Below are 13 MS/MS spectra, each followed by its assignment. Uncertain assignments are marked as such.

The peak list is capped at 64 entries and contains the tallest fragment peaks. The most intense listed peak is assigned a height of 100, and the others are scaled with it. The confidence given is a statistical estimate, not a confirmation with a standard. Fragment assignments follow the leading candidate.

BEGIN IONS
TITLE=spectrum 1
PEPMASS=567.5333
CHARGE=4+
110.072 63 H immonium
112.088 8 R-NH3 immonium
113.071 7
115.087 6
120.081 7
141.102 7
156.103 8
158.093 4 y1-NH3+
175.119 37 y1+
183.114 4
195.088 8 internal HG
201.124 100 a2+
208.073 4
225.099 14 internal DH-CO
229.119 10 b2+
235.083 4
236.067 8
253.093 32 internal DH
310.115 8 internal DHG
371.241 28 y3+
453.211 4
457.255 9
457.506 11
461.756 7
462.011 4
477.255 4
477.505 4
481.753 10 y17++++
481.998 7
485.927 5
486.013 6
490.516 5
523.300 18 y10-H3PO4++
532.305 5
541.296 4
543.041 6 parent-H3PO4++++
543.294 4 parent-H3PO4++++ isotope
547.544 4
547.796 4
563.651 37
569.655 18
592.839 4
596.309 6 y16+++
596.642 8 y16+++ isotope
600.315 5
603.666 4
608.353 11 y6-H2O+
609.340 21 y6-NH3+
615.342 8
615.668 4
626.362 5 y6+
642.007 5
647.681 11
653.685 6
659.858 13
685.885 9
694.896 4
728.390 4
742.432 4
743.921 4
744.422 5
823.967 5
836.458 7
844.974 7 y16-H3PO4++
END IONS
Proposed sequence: DIDHGMISVRPPS[Phospho]RPASPVR
Confidence in the match: low
Runners-up: DIDHGMISVRPPSRPAS[Phospho]PVR [very low]; DIDHGMIS[Phospho]VRPPSRPASPVR [very low]
Too few site-determining ions to place the modification firmly.
Species: Neurospora crassa | Measured neutral mass: 2266.104 Da

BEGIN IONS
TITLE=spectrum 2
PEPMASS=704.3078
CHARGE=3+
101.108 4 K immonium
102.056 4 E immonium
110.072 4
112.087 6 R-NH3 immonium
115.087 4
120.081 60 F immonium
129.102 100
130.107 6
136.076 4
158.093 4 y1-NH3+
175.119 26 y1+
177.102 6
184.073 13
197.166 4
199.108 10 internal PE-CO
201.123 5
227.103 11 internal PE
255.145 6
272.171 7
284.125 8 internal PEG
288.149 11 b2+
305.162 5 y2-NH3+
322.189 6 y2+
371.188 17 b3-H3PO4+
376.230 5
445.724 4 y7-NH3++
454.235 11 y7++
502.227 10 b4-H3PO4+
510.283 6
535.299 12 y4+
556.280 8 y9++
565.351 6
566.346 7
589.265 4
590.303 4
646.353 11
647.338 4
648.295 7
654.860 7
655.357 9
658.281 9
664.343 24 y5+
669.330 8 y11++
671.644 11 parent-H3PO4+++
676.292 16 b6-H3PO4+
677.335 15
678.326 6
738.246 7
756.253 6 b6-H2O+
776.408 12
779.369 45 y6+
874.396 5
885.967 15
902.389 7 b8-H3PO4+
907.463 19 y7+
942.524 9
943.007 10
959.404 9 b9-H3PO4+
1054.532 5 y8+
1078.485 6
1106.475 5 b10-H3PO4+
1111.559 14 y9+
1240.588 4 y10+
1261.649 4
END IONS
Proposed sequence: RMT[Phospho]MSSPEGFKDENVFR
Confidence in the match: moderate
Runners-up: RMTMSS[Phospho]PEGFKDENVFR [very low]; RMTMS[Phospho]SPEGFKDENVFR [very low]
Too few site-determining ions to place the modification firmly.
Species: Neurospora crassa | Measured neutral mass: 2109.902 Da

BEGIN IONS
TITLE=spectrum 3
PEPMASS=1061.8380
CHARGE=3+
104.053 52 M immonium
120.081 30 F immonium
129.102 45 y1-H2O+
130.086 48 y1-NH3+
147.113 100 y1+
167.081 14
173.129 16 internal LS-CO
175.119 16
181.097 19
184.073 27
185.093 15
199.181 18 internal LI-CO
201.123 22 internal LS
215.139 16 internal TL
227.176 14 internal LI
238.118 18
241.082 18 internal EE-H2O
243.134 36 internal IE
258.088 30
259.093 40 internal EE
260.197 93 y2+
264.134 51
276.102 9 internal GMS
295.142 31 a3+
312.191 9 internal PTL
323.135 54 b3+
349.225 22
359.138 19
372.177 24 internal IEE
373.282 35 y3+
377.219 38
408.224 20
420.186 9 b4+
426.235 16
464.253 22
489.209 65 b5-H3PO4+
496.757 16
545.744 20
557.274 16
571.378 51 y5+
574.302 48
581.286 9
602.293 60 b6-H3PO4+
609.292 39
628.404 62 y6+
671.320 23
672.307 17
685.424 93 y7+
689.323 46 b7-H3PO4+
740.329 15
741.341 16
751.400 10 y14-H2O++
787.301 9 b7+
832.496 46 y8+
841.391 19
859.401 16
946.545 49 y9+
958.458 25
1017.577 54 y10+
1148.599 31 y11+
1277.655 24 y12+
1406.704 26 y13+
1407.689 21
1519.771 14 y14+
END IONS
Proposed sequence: [Gln->pyro-Glu]-QNPPS[Phospho]LSSTVTTGMSLIEEMANFGGPTLLK
Confidence in the match: high
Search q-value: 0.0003 | Species: Neurospora crassa | Measured neutral mass: 3182.492 Da

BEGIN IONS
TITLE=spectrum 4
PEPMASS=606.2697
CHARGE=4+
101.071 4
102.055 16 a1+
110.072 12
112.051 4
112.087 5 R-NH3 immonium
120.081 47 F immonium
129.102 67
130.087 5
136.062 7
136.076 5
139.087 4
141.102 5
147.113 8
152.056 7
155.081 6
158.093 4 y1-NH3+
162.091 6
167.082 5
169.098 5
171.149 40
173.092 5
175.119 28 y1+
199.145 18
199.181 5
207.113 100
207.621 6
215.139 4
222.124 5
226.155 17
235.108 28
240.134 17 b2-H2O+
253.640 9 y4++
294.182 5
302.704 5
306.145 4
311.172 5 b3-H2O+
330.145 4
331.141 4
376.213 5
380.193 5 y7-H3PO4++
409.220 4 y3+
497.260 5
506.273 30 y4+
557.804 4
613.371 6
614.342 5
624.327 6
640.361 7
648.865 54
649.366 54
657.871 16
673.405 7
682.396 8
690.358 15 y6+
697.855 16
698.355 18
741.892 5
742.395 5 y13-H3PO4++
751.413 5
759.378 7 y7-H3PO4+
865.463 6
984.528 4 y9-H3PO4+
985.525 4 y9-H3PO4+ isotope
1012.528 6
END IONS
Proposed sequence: EKATS[Phospho]DEEIEKPKS[Phospho]PSPFSR
Confidence in the match: low
Runners-up: EKAT[Phospho]SDEEIEKPKS[Phospho]PSPFSR [very low]
Too few site-determining ions to place the modification firmly.
Species: Neurospora crassa | Measured neutral mass: 2421.050 Da

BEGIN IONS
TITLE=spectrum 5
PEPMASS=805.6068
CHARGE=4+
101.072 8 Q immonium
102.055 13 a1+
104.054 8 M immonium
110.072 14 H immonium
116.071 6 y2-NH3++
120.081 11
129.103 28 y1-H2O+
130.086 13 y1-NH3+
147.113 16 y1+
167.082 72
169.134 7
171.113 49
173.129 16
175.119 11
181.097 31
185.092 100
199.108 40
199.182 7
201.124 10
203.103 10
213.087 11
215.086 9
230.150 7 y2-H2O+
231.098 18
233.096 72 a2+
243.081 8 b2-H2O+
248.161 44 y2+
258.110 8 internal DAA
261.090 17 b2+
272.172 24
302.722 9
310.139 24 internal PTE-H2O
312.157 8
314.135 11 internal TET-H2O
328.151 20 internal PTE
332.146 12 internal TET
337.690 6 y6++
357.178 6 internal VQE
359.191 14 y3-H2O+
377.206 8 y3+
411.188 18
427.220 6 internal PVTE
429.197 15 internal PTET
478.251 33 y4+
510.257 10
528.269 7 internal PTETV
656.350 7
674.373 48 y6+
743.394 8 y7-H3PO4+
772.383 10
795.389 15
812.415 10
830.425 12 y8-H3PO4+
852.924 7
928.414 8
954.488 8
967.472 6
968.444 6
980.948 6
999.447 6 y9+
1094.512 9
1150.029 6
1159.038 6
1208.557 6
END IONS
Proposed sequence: EMPTETVQEVTHEHEKEDAASS[Phospho]PVTETK
Confidence in the match: moderate
Runners-up: EMPTETVQEVTHEHEKEDAAS[Phospho]SPVTETK [very low]
Too few site-determining ions to place the modification firmly.
Species: Neurospora crassa | Measured neutral mass: 3218.398 Da

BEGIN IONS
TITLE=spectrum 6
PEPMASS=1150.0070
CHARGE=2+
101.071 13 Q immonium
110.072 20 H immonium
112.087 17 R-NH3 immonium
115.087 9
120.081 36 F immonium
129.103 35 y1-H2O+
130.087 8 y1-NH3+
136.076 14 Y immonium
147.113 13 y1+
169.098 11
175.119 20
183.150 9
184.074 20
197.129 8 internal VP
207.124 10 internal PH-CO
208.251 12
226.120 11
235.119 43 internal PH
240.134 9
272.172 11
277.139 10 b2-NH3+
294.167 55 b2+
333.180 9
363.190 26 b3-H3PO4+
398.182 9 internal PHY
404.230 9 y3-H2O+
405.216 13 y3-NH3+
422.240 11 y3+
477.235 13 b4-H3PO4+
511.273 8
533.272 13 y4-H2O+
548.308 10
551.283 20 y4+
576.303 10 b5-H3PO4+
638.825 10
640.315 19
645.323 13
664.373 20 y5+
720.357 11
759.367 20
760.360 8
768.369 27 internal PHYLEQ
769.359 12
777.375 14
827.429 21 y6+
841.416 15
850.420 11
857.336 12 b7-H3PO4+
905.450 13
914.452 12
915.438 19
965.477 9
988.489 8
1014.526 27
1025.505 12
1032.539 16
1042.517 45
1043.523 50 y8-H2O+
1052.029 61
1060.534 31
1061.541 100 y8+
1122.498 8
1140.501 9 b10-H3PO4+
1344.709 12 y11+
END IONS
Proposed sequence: RHS[Phospho]NVS[Phospho]NPSVPHYLEQFK
Confidence in the match: low
Runners-up: RHS[Phospho]NVSNPS[Phospho]VPHYLEQFK [low]
Too few site-determining ions to place the modification firmly.
Species: Neurospora crassa | Measured neutral mass: 2297.999 Da

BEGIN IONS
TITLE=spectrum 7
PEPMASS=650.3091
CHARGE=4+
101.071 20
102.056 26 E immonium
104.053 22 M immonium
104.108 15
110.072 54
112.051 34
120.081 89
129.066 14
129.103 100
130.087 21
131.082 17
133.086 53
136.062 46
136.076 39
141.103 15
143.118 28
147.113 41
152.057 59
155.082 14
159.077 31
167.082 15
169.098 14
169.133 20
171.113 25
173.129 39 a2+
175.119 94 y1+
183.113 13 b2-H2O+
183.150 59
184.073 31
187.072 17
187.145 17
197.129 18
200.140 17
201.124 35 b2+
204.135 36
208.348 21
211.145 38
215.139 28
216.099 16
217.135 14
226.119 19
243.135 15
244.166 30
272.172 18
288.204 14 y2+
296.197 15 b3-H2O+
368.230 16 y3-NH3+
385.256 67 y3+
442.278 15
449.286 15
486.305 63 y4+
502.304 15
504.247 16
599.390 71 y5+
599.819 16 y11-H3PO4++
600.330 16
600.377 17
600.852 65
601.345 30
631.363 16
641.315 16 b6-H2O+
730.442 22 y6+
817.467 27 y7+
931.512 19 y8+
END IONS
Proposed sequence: VTIEESASSAVNGGS[Phospho]PTNSMLTPIR
Confidence in the match: low
Runners-up: VTIEES[Phospho]ASSAVNGGSPTNSMLTPIR [very low]; VTIEESASS[Phospho]AVNGGSPTNSMLTPIR [very low]; VTIEESAS[Phospho]SAVNGGSPTNSMLTPIR [very low]
Too few site-determining ions to place the modification firmly.
Measured neutral mass: 2597.207 Da

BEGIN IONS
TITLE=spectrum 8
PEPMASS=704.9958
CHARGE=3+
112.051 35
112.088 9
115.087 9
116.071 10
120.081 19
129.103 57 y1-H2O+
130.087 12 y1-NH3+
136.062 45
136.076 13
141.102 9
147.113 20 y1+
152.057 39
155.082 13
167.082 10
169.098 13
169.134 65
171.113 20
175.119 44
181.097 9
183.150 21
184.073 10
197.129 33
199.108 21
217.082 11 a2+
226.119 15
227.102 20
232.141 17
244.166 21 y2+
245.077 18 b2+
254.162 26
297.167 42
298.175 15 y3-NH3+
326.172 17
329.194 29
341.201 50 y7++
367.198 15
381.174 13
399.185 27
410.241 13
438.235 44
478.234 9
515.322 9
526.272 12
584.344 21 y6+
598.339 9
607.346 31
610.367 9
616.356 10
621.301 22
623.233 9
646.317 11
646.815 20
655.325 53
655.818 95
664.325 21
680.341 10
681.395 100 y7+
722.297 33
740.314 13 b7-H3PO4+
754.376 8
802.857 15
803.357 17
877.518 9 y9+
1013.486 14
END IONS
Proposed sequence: DEST[Phospho]PEVPVSDPVPPTAAPK
Confidence in the match: low
Runners-up: DESTPEVPVS[Phospho]DPVPPTAAPK [very low]; DES[Phospho]TPEVPVSDPVPPTAAPK [very low]
Too few site-determining ions to place the modification firmly.
Species: Neurospora crassa | Measured neutral mass: 2111.966 Da

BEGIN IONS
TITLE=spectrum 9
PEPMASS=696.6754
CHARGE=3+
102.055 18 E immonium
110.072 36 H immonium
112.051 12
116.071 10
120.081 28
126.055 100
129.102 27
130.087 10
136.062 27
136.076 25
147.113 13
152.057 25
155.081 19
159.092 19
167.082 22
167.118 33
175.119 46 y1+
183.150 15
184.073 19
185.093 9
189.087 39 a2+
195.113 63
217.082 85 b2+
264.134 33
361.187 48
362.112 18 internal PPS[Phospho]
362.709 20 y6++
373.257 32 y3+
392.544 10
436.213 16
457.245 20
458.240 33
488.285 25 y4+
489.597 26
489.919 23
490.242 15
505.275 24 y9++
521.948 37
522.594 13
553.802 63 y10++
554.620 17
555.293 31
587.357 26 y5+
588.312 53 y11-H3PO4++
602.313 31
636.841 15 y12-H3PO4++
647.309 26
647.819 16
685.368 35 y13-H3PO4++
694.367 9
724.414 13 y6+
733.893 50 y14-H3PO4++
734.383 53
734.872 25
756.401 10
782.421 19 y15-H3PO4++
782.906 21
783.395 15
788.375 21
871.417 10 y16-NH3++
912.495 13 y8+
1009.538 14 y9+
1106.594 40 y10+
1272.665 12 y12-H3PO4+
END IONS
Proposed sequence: SEIPPPPPS[Phospho]PPSTHVDVVR
Confidence in the match: very high
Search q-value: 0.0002 | Species: Neurospora crassa | Measured neutral mass: 2087.004 Da

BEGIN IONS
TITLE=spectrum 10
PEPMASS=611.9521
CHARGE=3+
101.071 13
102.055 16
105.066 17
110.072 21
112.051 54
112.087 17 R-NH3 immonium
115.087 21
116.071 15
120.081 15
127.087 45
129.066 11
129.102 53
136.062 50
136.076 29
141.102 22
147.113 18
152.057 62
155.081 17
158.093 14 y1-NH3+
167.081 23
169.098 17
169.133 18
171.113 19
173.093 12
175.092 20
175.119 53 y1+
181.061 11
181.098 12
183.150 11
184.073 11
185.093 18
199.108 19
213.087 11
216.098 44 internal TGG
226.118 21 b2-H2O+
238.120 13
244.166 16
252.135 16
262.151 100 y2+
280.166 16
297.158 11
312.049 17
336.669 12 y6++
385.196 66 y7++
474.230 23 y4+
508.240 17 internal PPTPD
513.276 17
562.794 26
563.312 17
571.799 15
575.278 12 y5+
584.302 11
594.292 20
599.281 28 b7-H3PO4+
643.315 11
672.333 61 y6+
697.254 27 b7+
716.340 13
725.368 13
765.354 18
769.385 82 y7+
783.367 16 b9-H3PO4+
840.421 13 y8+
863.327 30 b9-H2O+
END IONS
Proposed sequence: KDS[Phospho]TGGAPSIAPPTPDSR
Confidence in the match: moderate
Runners-up: KDST[Phospho]GGAPSIAPPTPDSR [very low]
Too few site-determining ions to place the modification firmly.
Species: Neurospora crassa | Measured neutral mass: 1832.834 Da

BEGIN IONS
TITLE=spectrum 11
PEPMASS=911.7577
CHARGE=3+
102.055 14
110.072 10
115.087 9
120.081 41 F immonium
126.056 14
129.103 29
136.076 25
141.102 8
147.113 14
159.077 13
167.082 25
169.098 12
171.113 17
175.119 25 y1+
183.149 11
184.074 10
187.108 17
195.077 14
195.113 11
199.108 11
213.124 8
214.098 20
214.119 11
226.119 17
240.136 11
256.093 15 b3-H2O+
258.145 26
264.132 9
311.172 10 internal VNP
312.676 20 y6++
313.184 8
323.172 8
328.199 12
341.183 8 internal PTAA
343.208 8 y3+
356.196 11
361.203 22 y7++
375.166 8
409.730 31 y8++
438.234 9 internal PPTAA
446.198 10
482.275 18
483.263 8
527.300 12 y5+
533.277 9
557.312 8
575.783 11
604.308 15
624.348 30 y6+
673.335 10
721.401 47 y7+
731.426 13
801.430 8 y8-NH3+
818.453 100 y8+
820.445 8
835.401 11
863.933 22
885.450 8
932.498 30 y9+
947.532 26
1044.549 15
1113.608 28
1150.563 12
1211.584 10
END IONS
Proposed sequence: DSASSFTAPS[Phospho]PPTAASFVNPPPPSPAR
Confidence in the match: very low
Runners-up: DSASSFTAPSPPTAAS[Phospho]FVNPPPPSPAR [very low]; DSASSFT[Phospho]APSPPTAASFVNPPPPSPAR [very low]; DSAS[Phospho]SFTAPSPPTAASFVNPPPPSPAR [very low]
Too few site-determining ions to place the modification firmly.
Measured neutral mass: 2732.251 Da

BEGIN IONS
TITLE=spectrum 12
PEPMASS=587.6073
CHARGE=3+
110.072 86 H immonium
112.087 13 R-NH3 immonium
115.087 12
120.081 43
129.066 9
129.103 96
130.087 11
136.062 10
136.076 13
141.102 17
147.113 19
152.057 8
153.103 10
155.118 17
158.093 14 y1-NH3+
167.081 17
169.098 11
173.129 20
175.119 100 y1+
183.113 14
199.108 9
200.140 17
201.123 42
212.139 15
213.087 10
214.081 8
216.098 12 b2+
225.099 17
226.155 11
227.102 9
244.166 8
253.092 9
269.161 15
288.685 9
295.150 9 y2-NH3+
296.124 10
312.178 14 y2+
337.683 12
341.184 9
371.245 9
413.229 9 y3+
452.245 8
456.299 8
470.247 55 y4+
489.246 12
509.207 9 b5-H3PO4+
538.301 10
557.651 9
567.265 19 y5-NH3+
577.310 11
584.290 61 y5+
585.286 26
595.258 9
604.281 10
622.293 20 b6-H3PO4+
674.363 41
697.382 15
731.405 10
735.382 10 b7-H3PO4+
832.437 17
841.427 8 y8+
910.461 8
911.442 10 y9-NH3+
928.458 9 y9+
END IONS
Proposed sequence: TNSHS[Phospho]LLSGSLNGTHR
Confidence in the match: low
Runners-up: TNS[Phospho]HSLLSGSLNGTHR [very low]
Too few site-determining ions to place the modification firmly.
Species: Neurospora crassa | Measured neutral mass: 1759.800 Da

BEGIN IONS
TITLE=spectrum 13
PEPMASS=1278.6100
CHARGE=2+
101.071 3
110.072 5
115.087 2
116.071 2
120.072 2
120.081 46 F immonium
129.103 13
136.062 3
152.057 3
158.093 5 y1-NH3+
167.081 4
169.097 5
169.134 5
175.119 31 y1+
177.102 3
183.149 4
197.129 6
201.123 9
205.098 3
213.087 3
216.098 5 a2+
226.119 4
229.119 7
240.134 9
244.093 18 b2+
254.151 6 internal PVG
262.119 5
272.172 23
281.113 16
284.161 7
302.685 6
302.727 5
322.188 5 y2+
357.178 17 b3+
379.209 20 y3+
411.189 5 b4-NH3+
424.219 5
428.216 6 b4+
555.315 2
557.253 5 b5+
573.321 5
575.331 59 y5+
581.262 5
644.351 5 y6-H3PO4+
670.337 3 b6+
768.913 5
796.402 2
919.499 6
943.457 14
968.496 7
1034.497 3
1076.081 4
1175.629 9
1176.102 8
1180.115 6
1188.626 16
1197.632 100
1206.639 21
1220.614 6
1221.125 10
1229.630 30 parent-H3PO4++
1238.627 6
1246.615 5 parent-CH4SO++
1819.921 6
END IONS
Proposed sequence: NELAELTSPTLTRPGSM[Oxidation]S[Phospho]PVGFR
Confidence in the match: high
Species: Neurospora crassa | Measured neutral mass: 2555.205 Da

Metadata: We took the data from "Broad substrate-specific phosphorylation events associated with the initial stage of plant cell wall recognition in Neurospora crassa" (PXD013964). The sample was sourced from Neurospora crassa. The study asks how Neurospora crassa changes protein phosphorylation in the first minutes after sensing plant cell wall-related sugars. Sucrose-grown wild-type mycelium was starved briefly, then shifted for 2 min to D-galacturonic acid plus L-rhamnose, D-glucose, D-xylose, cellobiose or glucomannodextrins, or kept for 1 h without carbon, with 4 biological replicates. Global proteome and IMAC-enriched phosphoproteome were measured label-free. Enzyme used for proteolysis: trypsin. The measurements were made on Q Exactive.